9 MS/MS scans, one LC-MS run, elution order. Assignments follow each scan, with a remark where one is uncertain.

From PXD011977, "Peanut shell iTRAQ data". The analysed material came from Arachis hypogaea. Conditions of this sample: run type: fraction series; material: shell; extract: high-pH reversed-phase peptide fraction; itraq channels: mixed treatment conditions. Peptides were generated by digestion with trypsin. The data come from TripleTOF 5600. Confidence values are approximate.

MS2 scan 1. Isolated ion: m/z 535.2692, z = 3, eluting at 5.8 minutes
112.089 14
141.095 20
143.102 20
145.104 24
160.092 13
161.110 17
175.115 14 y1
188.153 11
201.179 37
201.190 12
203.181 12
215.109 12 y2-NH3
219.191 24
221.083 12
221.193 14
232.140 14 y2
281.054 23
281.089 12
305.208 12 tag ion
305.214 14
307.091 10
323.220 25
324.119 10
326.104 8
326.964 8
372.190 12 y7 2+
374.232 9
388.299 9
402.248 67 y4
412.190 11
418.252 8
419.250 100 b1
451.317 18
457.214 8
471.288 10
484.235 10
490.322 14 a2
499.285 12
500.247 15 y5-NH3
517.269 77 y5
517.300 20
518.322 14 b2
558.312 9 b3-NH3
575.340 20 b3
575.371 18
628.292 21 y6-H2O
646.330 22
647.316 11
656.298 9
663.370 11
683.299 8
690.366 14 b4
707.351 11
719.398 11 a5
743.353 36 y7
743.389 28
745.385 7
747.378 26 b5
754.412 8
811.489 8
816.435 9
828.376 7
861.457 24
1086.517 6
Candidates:
1) (itraq8)-NVGN(deam)GNPEN(deam)GIGR | secure, 99%
Formula: C58[13C]7H106N21[15N]O25 | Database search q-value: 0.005

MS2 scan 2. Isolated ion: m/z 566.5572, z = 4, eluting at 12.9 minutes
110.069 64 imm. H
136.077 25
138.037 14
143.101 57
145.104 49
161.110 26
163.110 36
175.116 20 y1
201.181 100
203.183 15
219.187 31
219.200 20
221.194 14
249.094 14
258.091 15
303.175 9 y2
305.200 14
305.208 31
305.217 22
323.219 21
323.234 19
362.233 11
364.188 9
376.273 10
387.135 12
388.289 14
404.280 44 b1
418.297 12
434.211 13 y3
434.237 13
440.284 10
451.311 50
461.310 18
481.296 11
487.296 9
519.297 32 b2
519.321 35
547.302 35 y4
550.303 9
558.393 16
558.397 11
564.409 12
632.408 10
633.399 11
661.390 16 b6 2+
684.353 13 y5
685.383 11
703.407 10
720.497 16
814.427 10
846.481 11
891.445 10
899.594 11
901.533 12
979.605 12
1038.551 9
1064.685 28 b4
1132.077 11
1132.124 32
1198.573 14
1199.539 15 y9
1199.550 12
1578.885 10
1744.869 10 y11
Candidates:
1) (itraq8)-VN(deam)LK(itraq8)PC(cam)EQ(deam)HIMQR | probable, 90%
2) (itraq8)-VN(deam)LK(itraq8)PC(cam)EQHIMQR isolated at M+1 | outside chance, 10%
Formula: C83[13C]14H163N27[15N]2O28S2 | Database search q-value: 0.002

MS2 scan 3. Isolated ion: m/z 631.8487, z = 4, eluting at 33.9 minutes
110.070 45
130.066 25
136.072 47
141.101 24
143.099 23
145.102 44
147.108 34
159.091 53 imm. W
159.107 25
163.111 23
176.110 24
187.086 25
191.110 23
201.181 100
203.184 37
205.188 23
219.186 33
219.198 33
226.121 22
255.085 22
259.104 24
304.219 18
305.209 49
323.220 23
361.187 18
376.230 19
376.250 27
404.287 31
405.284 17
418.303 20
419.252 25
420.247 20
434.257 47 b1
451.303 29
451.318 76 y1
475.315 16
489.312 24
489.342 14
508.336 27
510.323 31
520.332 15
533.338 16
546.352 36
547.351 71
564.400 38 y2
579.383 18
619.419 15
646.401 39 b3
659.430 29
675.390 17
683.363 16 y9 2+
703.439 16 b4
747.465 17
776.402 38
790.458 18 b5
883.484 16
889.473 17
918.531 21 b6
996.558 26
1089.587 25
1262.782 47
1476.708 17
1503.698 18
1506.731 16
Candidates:
1) (itraq8)-ELVGSQIAGDQVAN(deam)SWIK(itraq8) | uncertain, 50%
2) (itraq8)-ELVGSQIAGDQ(deam)VANSWIK(itraq8) | outside chance, 20%
3) (itraq8)-ELVGSQIAGDQVANSWIK(itraq8) isolated at M+1 | outside chance, 10%

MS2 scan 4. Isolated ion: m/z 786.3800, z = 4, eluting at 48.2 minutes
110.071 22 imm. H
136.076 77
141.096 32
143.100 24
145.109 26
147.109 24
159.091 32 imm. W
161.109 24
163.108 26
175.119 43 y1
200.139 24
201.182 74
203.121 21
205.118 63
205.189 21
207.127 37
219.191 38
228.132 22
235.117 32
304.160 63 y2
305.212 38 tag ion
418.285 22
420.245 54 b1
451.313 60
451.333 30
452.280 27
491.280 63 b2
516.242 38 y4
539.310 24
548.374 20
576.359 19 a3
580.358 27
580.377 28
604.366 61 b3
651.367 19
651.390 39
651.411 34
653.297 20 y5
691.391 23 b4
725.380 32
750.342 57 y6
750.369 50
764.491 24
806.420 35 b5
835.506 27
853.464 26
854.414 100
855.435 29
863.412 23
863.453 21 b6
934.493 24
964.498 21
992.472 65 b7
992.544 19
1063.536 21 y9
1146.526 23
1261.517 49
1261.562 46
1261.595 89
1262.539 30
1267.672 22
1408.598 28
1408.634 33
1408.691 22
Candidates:
1) (itraq8)-DALSN(deam)GEMVNINLDWTEALPHPDER isolated at M+1 | uncertain, 60%
2) (itraq8)-DALSN(deam)GEMVN(deam)INLDWTEALPHPDER | outside chance, 15%
3) (itraq8)-DALSN(deam)GEMVNIN(deam)LDWTEALPHPDER | outside chance, 15%

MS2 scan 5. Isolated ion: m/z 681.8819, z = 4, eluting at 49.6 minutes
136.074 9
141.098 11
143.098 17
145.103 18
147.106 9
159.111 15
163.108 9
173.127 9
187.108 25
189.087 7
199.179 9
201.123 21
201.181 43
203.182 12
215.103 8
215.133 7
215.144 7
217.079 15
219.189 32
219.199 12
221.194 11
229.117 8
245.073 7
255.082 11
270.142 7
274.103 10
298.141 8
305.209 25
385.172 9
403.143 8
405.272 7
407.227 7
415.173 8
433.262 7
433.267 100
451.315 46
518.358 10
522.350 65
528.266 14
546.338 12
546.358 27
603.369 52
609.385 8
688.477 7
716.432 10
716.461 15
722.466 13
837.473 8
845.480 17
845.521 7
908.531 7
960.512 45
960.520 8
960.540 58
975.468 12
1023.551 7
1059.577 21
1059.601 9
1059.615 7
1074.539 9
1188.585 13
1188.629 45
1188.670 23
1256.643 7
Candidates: none found

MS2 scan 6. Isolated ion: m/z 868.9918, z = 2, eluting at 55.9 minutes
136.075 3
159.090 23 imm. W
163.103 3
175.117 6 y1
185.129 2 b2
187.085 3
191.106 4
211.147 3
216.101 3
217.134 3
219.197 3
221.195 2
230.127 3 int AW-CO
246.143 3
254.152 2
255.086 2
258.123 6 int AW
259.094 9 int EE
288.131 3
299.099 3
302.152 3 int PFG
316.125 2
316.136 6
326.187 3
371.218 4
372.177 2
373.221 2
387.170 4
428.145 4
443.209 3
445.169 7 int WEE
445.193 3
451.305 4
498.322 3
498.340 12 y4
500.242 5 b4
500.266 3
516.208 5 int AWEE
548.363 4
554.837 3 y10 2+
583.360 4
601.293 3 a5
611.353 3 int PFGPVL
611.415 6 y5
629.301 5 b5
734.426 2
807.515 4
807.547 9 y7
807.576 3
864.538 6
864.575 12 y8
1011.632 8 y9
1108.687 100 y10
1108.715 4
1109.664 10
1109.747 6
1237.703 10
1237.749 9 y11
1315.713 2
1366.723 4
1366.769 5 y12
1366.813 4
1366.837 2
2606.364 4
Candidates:
1) IAWEEPFGPVLPLIR | secure, 99%
Formula: C85H129N19O20 | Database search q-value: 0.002

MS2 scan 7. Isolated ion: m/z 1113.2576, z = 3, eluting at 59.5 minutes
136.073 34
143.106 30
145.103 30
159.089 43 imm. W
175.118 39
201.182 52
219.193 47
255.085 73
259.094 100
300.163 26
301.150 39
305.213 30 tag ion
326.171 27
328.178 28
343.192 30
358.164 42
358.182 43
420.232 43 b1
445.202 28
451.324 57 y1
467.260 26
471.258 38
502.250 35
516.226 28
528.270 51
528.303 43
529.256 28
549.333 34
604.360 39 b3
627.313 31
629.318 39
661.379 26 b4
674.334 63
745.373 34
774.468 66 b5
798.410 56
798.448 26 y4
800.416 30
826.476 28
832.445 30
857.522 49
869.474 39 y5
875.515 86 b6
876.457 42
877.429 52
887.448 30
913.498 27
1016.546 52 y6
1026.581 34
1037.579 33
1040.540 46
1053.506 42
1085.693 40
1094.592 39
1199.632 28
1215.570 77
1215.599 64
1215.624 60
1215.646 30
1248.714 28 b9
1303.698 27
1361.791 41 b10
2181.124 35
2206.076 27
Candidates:
1) (itraq8)-DAIGITPLYLGWGLDGSTWFASEMK(itraq8) isolated at M+1 | probable, 90%
Formula: C141[13C]14H234N34[15N]2O43S | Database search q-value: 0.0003

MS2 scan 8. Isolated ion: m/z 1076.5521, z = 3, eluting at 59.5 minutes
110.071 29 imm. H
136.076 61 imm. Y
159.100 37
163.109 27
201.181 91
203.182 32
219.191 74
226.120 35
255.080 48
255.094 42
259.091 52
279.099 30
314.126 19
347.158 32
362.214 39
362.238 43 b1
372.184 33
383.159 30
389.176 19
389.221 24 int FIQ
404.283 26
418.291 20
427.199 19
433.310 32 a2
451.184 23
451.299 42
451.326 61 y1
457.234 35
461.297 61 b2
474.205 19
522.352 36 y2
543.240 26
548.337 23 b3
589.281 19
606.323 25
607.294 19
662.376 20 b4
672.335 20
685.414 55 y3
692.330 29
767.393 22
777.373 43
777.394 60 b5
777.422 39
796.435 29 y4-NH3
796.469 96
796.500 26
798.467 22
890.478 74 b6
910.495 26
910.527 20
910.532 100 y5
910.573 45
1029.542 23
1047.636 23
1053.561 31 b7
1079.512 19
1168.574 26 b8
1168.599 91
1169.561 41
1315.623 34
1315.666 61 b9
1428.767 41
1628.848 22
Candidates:
1) (itraq8)-GVSNDLYDFIQAFFEEHPQYAK(itraq8) isolated at M+1 | probable, 95%
Formula: C136[13C]14H216N34[15N]2O43 | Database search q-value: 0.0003

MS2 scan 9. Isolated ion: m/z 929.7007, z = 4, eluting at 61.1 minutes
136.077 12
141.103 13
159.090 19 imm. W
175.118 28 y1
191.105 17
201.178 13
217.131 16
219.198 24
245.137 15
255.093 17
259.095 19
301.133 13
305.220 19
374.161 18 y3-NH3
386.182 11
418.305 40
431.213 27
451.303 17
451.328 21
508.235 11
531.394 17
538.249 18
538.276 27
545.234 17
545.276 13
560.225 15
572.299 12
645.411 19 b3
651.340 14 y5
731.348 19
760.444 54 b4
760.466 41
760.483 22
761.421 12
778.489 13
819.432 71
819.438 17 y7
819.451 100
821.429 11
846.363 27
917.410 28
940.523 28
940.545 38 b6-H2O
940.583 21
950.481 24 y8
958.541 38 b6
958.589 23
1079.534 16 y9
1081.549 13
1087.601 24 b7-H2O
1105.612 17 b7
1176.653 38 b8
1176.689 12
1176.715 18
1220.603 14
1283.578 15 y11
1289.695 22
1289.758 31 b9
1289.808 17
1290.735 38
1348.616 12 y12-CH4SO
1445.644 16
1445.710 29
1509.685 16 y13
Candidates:
1) (itraq8)-LINDPTFALPFWNWDAPEGM(ox)EMPAIFTDR isolated at M+1 | favoured, 65%
2) (itraq8)-LINDPTFALPFWN(deam)WDAPEGM(ox)EMPAIFTDR | outside chance, 10%
3) (itraq8)-LINDPTFALPFWNWDAPEGMEM(ox)PAIFTDR isolated at M+1 | outside chance, 10%